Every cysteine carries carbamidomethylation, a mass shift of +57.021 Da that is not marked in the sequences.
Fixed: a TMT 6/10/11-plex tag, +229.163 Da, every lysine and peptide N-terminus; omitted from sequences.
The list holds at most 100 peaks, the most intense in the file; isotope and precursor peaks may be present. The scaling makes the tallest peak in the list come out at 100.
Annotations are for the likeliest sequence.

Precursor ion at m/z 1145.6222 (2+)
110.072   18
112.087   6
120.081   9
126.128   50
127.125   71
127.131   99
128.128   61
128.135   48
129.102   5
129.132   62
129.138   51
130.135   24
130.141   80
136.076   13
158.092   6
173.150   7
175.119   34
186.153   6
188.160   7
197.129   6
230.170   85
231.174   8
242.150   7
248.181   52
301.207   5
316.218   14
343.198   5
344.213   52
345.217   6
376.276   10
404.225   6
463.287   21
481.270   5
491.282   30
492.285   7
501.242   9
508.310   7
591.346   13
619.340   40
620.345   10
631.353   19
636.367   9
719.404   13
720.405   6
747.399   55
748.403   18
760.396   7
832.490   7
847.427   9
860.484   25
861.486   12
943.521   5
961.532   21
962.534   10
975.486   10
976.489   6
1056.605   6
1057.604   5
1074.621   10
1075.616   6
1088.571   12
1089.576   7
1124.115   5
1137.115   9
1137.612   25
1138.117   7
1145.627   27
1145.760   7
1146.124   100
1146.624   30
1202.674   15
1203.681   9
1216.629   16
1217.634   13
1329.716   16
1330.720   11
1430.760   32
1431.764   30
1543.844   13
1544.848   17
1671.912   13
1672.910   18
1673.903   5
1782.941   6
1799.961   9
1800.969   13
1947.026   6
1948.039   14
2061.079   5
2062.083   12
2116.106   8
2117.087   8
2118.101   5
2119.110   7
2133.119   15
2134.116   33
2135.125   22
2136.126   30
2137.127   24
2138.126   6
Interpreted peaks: 175.119 = y(1); 404.225 = y(3); 631.353 = y(5); 760.396 = y(6); 847.427 = y(7); 975.486 = y(8); 1088.571 = y(9); 1216.629 = y(10); 1329.716 = y(11); 1430.760 = y(12); 1543.844 = y(13); 1671.912 = y(14); 1799.961 = y(15); 1947.026 = y(16); 344.213 = b(1); 491.282 = b(2); 619.340 = b(3); 747.399 = b(4); 860.484 = b(5); 961.532 = b(6); 1074.621 = b(7); 1202.674 = b(8); 158.092 = y(1)-NH3; 501.242 = y(4)-NH3; 1782.941 = y(15)-NH3; 943.521 = b(6)-H2O; 1056.605 = b(7)-H2O; 316.218 = a(1); 463.287 = a(2); 591.346 = a(3); 719.404 = a(4); 832.490 = a(5); 1137.115 = parent-NH3(2+); 1145.627 = parent(2+); 242.150 = internal QI; 343.198 = internal QIT; 112.087 = R-NH3 immonium; 120.081 = F immonium; 230.170 = whole tag; 126.128 = reporter; 127.125 = reporter; 127.131 = reporter; 128.128 = reporter; 128.135 = reporter; 129.132 = reporter; 129.138 = reporter; 130.135 = reporter; 130.141 = reporter; 231.174 = whole tag M+1; 345.217 = b(1) M+1; 492.285 = b(2) M+1; 620.345 = b(3) M+1; 720.405 = a(4) M+1; 748.403 = b(4) M+1; 861.486 = b(5) M+1; 962.534 = b(6) M+1; 976.489 = y(8) M+1; 1057.604 = b(7)-H2O M+1; 1075.616 = b(7) M+1; 1089.576 = y(9) M+1; 1203.681 = b(8) M+1; 1217.634 = y(10) M+1; 1330.720 = y(11) M+1; 1431.764 = y(12) M+1; 1544.848 = y(13) M+1; 1672.910 = y(14) M+1; 1673.903 = y(14) M+2; 1800.969 = y(15) M+1; 1948.039 = y(16) M+1
First choice: NFQQITLQLQSELNQTR (confidence 0.99)
Elemental formula: C96[13C]4H165N28[15N]O32 | Monoisotopic mass: 2289.2280 Da | Explained intensity: 75% | Bonds covered: 14 of 16 | Observed mass: 2289.230 Da | Stretches of unproven order: L13-N14, Q15-T16

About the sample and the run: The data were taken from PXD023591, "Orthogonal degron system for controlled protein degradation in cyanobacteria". The sample derives from Synechococcus elongatus PCC 7942 = FACHB-805. The sample: strain: PCC 7942; method: TMT labelling, nanoLC-MS/MS Q Exactive HF-X, HCD DDA; mixed conditions: uninduced, 2 h induced, 4 h induced degron system (3 replicates each). Protease for the digest: trypsin.